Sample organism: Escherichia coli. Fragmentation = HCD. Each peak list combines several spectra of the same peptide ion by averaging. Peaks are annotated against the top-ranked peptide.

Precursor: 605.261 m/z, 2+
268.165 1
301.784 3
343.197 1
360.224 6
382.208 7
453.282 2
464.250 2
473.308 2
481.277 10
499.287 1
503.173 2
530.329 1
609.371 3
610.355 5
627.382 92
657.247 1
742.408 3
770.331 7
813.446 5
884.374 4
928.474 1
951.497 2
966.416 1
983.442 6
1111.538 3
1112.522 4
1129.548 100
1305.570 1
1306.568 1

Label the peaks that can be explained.
y3+ +NVK = 360.224 | y4+ +L = 473.308 | y5+ +G = 530.329 | y6+ +P = 627.382 | y7+ +D = 742.408 | y8+ +A = 813.446 | y9+ +D = 928.474 | y3-NH3+ = 343.197 | y6-NH3+ = 610.355 | internal PGL = 268.165 | internal PGLN = 382.208 | internal PGLNV = 481.277

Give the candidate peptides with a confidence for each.
S[Phospho]NDADPGLNVK, 0.99